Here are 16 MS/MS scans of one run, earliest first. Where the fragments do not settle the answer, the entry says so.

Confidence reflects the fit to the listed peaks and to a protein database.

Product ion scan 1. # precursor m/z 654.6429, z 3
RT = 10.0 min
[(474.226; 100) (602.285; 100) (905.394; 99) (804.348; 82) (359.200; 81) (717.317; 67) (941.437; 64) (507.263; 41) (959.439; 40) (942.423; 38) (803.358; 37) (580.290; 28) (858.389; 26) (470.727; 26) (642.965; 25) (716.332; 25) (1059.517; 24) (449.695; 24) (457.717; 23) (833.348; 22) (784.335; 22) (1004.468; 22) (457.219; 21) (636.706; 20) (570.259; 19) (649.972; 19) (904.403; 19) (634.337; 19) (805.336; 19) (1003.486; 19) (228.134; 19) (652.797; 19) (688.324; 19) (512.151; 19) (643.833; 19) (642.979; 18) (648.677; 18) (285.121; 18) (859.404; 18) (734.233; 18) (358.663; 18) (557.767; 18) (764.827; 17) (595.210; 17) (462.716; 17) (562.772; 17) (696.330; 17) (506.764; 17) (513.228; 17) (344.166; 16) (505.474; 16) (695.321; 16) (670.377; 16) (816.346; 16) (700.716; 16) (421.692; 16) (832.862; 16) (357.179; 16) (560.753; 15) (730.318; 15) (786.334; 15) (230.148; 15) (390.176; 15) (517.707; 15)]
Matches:
- KGTENGVN[Deamidated]GTVTSNGADSPR [0.50]
- KGTEN[Deamidated]GVNGTVTSNGADSPR [0.35]
- something unlisted [0.15]
Protein's organism: Mus musculus
Identified fragments, taking the likeliest candidate: 359.200 = y3, 474.226 = y4, 602.285 = y6, 716.332 = y7, 358.663 = y7^2+, 803.358 = y8, 904.403 = y9, 1003.486 = y10, 688.324 = y14^2+, 858.389 = b9, 959.439 = b10, 580.290 = b12^2+, 786.334 = y8-NH3, 513.228 = b5-NH3, 570.259 = b6-NH3, 784.335 = b8-NH3, 941.437 = b10-H2O, 942.423 = b10-NH3

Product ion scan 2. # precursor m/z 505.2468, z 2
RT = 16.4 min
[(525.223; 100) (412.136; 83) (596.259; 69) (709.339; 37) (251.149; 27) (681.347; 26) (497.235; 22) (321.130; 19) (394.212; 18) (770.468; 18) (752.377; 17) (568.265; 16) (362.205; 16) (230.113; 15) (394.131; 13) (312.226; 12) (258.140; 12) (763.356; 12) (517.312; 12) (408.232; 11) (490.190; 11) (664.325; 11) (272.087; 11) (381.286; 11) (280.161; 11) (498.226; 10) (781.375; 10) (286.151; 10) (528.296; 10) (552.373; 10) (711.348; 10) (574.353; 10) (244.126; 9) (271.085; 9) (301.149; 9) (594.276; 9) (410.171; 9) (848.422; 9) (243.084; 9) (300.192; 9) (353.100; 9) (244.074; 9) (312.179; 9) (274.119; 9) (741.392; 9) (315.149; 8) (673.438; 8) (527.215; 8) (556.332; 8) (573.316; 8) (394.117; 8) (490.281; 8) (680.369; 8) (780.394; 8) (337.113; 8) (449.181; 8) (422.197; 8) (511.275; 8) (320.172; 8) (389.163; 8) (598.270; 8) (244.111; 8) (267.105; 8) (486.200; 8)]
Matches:
- NC[Carbamidomethyl]HLAIAPN [0.95]
Mods: carbamidomethylation on C2
Theoretical neutral mass: 1008.4811 Da
Protein's organism: Mus musculus
Stretches of unproven order: N1-H3, P8-N9
Identified fragments: 230.113 = y2, 301.149 = y3, 412.136 = b3, 525.223 = b4, 596.259 = b5, 709.339 = b6, 394.131 = b3-H2O, 763.356 = b7-NH3, 568.265 = a5, 681.347 = a6

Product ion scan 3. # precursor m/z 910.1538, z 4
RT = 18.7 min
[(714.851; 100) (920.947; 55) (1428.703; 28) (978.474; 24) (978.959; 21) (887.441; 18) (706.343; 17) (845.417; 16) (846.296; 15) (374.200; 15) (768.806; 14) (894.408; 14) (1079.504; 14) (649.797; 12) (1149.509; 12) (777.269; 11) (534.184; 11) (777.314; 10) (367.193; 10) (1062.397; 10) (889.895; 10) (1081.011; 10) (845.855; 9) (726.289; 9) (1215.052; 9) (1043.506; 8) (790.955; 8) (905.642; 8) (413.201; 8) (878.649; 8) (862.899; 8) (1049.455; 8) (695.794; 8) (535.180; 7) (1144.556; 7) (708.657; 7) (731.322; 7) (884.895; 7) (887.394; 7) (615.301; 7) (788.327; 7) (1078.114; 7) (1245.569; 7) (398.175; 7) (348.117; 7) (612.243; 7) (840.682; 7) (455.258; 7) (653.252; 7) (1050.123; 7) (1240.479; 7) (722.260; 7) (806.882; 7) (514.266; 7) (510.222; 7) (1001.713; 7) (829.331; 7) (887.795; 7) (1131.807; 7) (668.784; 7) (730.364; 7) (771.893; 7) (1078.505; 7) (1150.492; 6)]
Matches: none found

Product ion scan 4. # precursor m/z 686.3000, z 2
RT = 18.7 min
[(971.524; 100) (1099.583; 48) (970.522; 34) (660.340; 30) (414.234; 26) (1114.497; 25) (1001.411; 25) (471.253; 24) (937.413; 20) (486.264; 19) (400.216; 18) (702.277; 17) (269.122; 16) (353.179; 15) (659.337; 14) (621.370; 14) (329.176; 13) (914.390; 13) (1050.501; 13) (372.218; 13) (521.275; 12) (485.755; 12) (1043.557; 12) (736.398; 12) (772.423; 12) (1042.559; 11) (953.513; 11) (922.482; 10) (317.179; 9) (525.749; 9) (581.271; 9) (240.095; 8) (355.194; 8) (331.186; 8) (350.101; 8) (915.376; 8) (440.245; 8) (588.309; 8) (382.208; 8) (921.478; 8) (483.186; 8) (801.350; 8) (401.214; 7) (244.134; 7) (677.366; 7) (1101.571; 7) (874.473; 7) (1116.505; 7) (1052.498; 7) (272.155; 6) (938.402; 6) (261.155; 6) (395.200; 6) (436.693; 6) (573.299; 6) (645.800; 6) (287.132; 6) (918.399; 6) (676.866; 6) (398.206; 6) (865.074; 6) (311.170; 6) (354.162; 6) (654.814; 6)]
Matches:
- EQLSDMM[Dioxidation]MINK [0.15]
- EQLSDM[Dioxidation]MMINK [0.15]
- EQLSDMMM[Dioxidation]INK [0.10]
- something unlisted [0.60]
Identified fragments, taking the likeliest candidate: 261.155 = y2, 914.390 = y7, 1001.411 = y8, 1114.497 = y9, 240.095 = b2-H2O, 353.179 = b3-H2O, 354.162 = b3-NH3

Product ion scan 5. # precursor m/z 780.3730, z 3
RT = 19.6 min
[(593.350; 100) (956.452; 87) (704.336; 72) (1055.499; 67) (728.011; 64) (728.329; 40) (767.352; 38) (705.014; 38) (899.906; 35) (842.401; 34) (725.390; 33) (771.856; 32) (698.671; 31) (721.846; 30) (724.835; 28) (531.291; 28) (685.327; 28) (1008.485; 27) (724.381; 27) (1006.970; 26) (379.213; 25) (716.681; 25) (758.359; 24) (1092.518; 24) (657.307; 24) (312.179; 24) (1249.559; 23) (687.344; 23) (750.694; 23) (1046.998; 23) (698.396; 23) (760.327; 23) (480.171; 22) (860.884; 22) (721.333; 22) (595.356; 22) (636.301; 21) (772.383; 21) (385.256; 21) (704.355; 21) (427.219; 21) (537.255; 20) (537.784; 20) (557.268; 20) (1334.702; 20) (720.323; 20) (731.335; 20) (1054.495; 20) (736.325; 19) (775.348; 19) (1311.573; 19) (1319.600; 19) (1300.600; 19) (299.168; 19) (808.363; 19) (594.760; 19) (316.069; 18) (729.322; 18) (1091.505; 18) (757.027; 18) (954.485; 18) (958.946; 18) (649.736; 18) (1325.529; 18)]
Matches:
- ASAPTLDDEEKYSAHMPAHLR [0.90]
Mods: none
Theoretical neutral mass: 2338.1012 Da
Protein's organism: Mus musculus
Stretches of unproven order: A1-A3, D8-H15, P17-R21
Identified fragments: 593.350 = y5, 724.381 = y6, 842.401 = y14^2+, 899.906 = y15^2+, 956.452 = y16^2+, 1006.970 = y17^2+, 1055.499 = y18^2+, 808.363 = b15^2+, 1046.998 = y18-NH3^2+, 427.219 = internal PTLD

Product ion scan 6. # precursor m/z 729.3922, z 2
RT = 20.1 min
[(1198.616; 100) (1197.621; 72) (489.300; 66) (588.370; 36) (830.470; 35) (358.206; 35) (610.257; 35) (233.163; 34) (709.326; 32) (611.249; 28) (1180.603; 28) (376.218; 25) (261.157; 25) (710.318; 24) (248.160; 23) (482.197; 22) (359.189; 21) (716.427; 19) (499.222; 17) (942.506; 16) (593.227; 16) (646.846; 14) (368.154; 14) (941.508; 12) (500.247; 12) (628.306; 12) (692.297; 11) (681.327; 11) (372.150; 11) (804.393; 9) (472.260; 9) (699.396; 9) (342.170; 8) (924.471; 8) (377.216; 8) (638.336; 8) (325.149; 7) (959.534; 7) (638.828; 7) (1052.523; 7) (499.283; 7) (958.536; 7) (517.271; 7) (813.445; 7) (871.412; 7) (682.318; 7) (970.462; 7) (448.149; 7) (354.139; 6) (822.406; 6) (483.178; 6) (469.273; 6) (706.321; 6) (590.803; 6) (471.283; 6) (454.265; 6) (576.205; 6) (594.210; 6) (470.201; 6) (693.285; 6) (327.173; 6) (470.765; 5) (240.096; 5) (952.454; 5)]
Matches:
- FLE[Dehydrated]QQNQVLQTK [0.90]
Mods: dehydration on E3
Theoretical neutral mass: 1456.7674 Da
Stretches of unproven order: F1-L2, E3-Q4, T11-K12
Identified fragments: 248.160 = y2, 376.218 = y3, 489.300 = y4, 588.370 = y5, 716.427 = y6, 830.470 = y7, 958.536 = y8, 1197.621 = y10, 261.157 = b2, 500.247 = b4, 628.306 = b5, 358.206 = y3-H2O, 359.189 = y3-NH3, 699.396 = y6-NH3, 813.445 = y7-NH3, 941.508 = y8-NH3, 470.765 = y8-H2O^2+, 1180.603 = y10-NH3, 590.803 = y10-NH3^2+, 646.846 = y11-H2O^2+, 952.454 = b8-NH3, 233.163 = a2, 240.096 = internal E[Dehydrated]Q, 368.154 = internal E[Dehydrated]QQ, 469.273 = internal QVLQ, 482.197 = internal E[Dehydrated]QQN, 499.222 = internal QQNQ, 959.534 = y8 13C, 1198.616 = y10 13C

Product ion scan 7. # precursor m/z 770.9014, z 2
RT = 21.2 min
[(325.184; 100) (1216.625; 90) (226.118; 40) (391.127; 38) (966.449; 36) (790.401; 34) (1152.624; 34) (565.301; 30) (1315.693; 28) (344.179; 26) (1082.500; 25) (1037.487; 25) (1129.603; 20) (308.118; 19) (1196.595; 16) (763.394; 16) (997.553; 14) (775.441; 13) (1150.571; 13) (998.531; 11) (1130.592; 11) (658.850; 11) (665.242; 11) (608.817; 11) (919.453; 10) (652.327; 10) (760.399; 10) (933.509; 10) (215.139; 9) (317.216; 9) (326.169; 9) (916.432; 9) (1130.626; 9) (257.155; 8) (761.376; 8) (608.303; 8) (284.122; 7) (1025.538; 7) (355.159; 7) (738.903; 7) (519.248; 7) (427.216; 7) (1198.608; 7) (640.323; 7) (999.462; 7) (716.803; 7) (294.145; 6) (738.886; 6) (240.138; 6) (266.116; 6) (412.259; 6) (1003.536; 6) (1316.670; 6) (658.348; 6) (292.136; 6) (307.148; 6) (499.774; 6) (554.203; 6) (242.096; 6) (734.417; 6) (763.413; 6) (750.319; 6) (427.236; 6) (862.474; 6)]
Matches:
- PQVPGEASPITM[Oxidation]VAK [0.99]
Mods: oxidation on M12
Theoretical neutral mass: 1539.7967 Da
Protein's organism: Mus musculus
Stretches of unproven order: P1-Q2, P4-E6, P9-I10, T11-M12, V13-K15
Identified fragments: 317.216 = y3, 565.301 = y5, 775.441 = y7, 862.474 = y8, 933.509 = y9, 1216.625 = y12, 608.817 = y12^2+, 1315.693 = y13, 658.348 = y13^2+, 226.118 = b2, 325.184 = b3, 608.303 = b6, 1152.624 = y12-CH4SO, 1198.608 = y12-H2O, 738.903 = precursor-CH4SO^2+, 266.116 = internal PGE-H2O, 284.122 = internal PGE, 355.159 = internal PGEA

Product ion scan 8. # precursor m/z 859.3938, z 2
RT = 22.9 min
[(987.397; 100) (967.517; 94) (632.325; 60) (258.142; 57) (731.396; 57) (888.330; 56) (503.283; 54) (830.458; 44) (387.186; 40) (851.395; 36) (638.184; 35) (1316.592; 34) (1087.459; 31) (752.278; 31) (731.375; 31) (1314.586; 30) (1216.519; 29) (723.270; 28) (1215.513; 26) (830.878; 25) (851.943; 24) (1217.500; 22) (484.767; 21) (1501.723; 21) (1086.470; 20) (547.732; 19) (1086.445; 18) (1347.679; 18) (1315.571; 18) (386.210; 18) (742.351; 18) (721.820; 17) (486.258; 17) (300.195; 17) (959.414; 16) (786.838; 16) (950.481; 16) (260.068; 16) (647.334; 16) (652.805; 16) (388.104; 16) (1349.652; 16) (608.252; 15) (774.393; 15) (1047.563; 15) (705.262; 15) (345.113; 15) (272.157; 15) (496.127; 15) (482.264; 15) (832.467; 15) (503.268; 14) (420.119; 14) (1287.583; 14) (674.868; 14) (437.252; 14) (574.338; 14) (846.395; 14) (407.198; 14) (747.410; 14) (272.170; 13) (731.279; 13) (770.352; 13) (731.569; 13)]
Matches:
- GC[Carbamidomethyl]W[Dioxidation]DSIHVVEVQEK [0.85]
- something unlisted [0.15]
Mods: carbamidomethylation on C2 and dioxidation on W3
Theoretical neutral mass: 1716.7777 Da
Protein's organism: Mus musculus
Stretches of unproven order: C2-S5, E13-K14
Identified fragments: 503.283 = y4, 632.325 = y5, 731.396 = y6, 830.458 = y7, 967.517 = y8, 830.878 = y13^2+, 638.184 = b5, 888.330 = b7, 987.397 = b8, 1086.470 = b9, 1215.513 = b10, 608.252 = b10^2+, 1314.586 = b11, 721.820 = b12^2+, 258.142 = y2-H2O, 386.210 = y3-H2O, 387.186 = y3-NH3, 486.258 = y4-NH3, 950.481 = y8-NH3, 742.351 = y12-NH3^2+, 437.252 = internal SIHV, 1216.519 = b10 13C

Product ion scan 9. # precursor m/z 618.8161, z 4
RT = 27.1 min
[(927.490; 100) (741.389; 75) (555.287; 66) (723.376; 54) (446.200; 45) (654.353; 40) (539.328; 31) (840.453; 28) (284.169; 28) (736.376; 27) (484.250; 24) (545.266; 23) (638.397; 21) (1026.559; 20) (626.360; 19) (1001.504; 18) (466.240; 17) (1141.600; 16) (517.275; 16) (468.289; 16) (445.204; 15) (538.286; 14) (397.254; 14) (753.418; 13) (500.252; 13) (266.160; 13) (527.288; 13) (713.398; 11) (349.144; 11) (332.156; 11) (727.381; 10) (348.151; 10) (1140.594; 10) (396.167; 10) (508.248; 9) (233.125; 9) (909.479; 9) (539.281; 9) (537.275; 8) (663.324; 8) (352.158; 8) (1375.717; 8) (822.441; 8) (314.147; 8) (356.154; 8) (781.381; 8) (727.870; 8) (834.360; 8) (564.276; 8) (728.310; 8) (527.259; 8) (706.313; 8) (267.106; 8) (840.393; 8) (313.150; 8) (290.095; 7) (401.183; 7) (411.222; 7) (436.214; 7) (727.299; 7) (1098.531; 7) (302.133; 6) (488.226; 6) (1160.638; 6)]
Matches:
- KGGPGSAVSPYPSFNVSSDVAALHK [0.99]
Mods: none
Theoretical neutral mass: 2471.2445 Da
Protein's organism: Mus musculus
Stretches of unproven order: K1-S6, P10-Y11, P12-F14, H24-K25
Identified fragments: 284.169 = y2, 397.254 = y3, 468.289 = y4, 539.328 = y5, 638.397 = y6, 753.418 = y7, 840.453 = y8, 927.490 = y9, 1026.559 = y10, 1140.594 = y11, 736.376 = y14^2+, 484.250 = b6, 555.287 = b7, 654.353 = b8, 741.389 = b9, 1001.504 = b11, 266.160 = y2-H2O, 822.441 = y8-H2O, 909.479 = y9-H2O, 727.381 = y14-H2O^2+, 727.870 = y14-NH3^2+, 466.240 = b6-H2O, 537.275 = b7-H2O, 723.376 = b9-H2O, 527.288 = a7, 626.360 = a8, 290.095 = internal SSD, 302.133 = internal SDV, 313.150 = internal PGSA, 445.204 = internal SPYP, 446.200 = internal PSFN, 545.266 = internal PSFNV, 706.313 = internal PYPSFN

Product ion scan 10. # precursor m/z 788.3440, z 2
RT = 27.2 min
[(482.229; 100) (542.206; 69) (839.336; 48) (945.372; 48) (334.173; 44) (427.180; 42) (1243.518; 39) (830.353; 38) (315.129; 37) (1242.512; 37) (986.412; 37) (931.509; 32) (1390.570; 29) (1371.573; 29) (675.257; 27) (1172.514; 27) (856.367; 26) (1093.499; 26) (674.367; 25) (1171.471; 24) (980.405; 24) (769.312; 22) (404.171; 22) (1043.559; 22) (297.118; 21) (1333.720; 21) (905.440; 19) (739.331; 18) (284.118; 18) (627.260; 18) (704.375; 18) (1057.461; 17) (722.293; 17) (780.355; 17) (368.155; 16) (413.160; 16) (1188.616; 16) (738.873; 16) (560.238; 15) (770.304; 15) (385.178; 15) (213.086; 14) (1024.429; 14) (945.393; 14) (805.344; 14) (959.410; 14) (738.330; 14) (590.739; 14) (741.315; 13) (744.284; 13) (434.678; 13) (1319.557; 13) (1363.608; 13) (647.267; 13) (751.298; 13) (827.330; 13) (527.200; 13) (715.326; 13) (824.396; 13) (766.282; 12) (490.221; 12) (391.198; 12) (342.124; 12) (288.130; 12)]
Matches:
- SSASAPDVDDPEAFPA [0.80]
- something unlisted [0.20]
Identified fragments: 334.173 = y3, 1172.514 = y11, 404.171 = b5, 715.326 = b8, 830.353 = b9, 945.372 = b10, 1171.471 = b12, 1242.512 = b13, 1057.461 = y10-H2O, 315.129 = b4-H2O, 1024.429 = b11-H2O, 1371.573 = b14-H2O, 427.180 = internal PDVD, 542.206 = internal PDVDD, 1243.518 = b13 13C

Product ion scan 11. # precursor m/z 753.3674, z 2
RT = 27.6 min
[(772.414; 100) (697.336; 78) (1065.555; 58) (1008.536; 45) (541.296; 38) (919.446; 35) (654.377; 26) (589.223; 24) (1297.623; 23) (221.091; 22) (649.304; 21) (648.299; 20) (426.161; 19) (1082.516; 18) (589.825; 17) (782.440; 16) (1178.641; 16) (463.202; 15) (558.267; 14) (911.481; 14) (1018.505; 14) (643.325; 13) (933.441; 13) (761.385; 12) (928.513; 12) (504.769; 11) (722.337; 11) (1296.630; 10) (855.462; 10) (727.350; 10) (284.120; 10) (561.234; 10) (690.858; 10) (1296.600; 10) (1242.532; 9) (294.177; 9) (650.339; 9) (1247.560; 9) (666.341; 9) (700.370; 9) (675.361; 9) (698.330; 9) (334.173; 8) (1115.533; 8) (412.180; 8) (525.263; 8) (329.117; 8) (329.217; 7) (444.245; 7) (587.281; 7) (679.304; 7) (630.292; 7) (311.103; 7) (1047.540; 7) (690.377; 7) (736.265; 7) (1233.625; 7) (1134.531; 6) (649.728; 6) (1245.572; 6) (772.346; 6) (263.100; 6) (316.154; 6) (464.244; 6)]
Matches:
- GYLGPEQLP[Oxidation]DC[Carbamidomethyl]LK [0.35]
- something unlisted [0.65]
Identified fragments: 648.299 = y5, 761.385 = y6, 1018.505 = y8, 1115.533 = y9, 558.267 = y9^2+, 643.325 = y11^2+, 221.091 = b2, 334.173 = b3, 630.292 = y5-H2O, 727.350 = b7-H2O

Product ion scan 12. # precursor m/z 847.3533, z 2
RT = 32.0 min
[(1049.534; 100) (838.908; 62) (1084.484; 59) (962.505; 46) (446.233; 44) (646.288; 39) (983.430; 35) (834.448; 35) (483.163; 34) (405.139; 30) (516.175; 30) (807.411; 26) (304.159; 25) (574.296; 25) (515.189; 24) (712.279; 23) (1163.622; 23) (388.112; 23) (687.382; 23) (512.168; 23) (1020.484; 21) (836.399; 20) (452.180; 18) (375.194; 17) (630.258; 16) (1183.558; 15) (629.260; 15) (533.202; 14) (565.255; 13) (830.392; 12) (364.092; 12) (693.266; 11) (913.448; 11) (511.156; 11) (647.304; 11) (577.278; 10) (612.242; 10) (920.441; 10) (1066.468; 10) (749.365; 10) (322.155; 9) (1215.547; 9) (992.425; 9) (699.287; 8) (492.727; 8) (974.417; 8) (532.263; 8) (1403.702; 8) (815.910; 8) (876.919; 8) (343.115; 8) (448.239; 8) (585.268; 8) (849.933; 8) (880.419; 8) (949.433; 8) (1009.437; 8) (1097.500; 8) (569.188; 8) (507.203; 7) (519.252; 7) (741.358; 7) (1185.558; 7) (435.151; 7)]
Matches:
- C[Pyro-carbamidomethyl]YGFVTM[Oxidation]STAEEATK [0.70]
- something unlisted [0.30]
Identified fragments: 448.239 = y4, 577.278 = y5, 749.365 = y7, 375.194 = y7^2+, 836.399 = y8, 983.430 = y9, 1084.484 = y10, 1183.558 = y11, 364.092 = b3, 511.156 = b4, 1020.484 = y10-CH4SO, 1066.468 = y10-H2O, 693.266 = b6-H2O

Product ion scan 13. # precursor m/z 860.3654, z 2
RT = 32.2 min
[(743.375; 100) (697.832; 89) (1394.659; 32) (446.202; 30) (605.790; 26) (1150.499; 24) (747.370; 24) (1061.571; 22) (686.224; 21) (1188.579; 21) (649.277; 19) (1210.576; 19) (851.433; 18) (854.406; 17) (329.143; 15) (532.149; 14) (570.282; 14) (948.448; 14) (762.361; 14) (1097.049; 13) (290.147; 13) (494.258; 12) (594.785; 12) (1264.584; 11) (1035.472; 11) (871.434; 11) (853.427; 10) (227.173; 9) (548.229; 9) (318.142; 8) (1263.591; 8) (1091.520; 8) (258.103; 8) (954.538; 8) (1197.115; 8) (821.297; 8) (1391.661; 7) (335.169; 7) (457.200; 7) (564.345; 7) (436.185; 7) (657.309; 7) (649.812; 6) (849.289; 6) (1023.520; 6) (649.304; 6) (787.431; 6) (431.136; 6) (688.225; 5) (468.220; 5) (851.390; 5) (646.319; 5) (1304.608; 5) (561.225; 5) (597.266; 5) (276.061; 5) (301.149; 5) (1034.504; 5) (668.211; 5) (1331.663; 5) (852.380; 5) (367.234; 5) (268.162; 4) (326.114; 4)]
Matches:
- C[Pyro-carbamidomethyl]LC[Carbamidomethyl]DPGYQPPLC[Carbamidomethyl]EK [0.70]
- something unlisted [0.30]
Identified fragments: 436.185 = y3, 646.319 = y5, 743.375 = y6, 871.434 = y7, 1034.504 = y8, 1091.520 = y9, 1188.579 = y10, 594.785 = y10^2+, 532.149 = b4, 686.224 = b6, 849.289 = b7, 853.427 = y7-H2O, 854.406 = y7-NH3, 668.211 = b6-H2O, 821.297 = a7, 318.142 = internal PGY, 446.202 = internal PGYQ, 597.266 = internal PPLC[Carbamidomethyl]E

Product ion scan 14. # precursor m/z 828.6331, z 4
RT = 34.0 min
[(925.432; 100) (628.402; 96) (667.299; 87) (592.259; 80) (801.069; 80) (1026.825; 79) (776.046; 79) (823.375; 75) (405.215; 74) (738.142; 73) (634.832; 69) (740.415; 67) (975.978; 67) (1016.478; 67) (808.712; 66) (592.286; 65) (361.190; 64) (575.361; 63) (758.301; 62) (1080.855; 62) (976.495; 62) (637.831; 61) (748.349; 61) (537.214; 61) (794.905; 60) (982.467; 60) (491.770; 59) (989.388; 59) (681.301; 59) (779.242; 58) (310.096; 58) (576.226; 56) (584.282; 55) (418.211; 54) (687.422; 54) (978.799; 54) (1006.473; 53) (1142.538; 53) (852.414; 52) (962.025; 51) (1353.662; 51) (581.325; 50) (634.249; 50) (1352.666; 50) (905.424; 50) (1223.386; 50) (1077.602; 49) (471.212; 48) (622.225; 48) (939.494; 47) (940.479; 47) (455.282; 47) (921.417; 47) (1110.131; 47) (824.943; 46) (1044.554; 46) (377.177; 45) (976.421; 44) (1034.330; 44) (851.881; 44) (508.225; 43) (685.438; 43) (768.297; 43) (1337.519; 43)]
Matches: no confident match

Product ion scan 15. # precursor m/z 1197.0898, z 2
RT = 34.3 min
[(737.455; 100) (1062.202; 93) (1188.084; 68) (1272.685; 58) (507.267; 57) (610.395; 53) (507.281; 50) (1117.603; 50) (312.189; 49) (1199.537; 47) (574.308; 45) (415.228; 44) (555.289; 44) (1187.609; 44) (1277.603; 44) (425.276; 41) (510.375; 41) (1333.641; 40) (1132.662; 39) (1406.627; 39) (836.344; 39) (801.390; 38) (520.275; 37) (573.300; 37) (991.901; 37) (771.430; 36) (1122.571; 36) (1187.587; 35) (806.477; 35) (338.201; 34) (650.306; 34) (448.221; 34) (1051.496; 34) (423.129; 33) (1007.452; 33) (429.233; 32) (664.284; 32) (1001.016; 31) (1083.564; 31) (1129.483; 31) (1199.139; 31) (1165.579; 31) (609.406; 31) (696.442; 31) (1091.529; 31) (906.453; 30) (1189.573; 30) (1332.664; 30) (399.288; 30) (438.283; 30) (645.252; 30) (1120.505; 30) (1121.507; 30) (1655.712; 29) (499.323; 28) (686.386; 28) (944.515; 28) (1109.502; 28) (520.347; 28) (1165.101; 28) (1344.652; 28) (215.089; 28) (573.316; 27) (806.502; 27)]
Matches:
- LPLTLAGASYEGVAVN[Deamidated]DC[Carbamidomethyl]IESGR [0.55]
- LPLTLAGASYEGVAVNDC[Carbamidomethyl]IESGR at M+1 [0.05]
- something unlisted [0.40]
Identified fragments, taking the likeliest candidate: 448.221 = y4, 836.344 = y7, 1121.507 = y10, 1277.603 = y12, 1406.627 = y13, 425.276 = b4, 609.406 = b6, 737.455 = b8, 1272.685 = b13, 520.347 = b5-H2O, 806.477 = b9-H2O, 1188.084 = precursor-H2O^2+

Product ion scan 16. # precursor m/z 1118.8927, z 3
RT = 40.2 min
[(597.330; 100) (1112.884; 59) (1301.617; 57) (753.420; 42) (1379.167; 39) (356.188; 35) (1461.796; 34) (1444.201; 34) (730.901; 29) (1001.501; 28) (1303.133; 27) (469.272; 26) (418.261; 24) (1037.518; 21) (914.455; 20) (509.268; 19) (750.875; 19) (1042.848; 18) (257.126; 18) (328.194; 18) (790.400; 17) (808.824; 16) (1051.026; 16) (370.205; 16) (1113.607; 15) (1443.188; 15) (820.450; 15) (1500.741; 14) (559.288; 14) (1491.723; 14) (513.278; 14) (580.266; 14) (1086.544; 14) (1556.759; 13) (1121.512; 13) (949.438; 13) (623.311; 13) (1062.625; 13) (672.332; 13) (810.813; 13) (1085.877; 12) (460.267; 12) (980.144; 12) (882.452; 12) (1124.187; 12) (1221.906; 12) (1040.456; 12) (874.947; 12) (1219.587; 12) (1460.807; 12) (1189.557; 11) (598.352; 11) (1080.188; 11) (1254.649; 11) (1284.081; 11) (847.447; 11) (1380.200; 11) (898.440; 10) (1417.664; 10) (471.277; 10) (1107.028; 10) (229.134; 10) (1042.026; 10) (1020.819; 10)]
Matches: not identified

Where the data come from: Source species: Mus musculus. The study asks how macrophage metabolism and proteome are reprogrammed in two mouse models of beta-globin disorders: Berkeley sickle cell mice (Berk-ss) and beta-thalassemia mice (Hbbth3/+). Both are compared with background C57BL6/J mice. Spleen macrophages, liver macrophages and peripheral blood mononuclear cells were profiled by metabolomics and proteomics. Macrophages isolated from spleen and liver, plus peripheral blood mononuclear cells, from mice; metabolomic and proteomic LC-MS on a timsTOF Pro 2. Sample conditions: material: spleen macrophages; health: beta-thalassemia; genotype: Hbbth3/+ (heterozygous beta1/beta2 globin deletion). The protein sample was treated with trypsin for digestion. Instrument = timsTOF Pro 2.